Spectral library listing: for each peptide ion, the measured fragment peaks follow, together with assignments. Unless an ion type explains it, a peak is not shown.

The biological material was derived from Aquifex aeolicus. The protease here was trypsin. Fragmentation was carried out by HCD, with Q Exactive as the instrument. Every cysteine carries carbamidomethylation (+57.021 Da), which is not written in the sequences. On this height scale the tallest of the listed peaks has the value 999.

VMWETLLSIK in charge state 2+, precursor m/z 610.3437
159.092 476 imm(W)
201.123 36 internal LS
203.121 831 a2
215.139 34 internal TL
231.116 155 b2
260.196 43 y2
288.134 45 internal WE-CO
290.131 102 internal MW-CO
316.129 91 internal WE
318.127 64 internal MW
347.229 188 y3
399.164 30 internal WET-H2O
417.177 42 internal WET
460.312 129 y4
486.774 173 y8-NH3 2+
573.395 84 y5
674.444 363 y6
785.478 85 y7-H2O
803.486 525 y7
971.559 50 y8-H2O
989.565 999 y8
1120.603 125 y9
Estimated confidence: 99%

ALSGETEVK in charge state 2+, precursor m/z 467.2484
157.134 760 a2
185.129 257 b2
246.181 275 y2
258.145 62 internal LSG
357.214 52 y3-H2O
375.226 68 y3
458.240 36 precursor-H2O 2+
476.272 121 y4
605.315 50 y5
662.335 156 y6
731.356 50 y7-H2O
749.367 999 y7
Estimated confidence: 99%

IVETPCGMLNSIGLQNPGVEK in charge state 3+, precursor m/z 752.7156
171.113 64 internal IG
185.165 454 a2
201.124 79 internal SI
213.160 355 b2
228.135 70 internal LN
229.118 69 internal VE
258.090 79 internal PC
258.145 95 y2-H2O
276.155 76 y2
342.203 113 b3
383.191 74 internal PGVE
443.249 117 b4
446.151 71 internal PCGM
529.298 593 y5
559.232 84 internal PCGML
643.342 326 y6
673.279 113 internal PCGMLN
754.375 150 y7-NH3
757.354 80 b7
771.408 221 y7
884.484 124 y8
888.393 136 b8
907.448 104 y17 2+
941.504 999 y9
1001.477 92 b9
1054.592 136 y10
1141.625 113 y11
1184.538 89 b11-H2O
1202.545 79 b11
1255.668 76 y12
Estimated confidence: 99%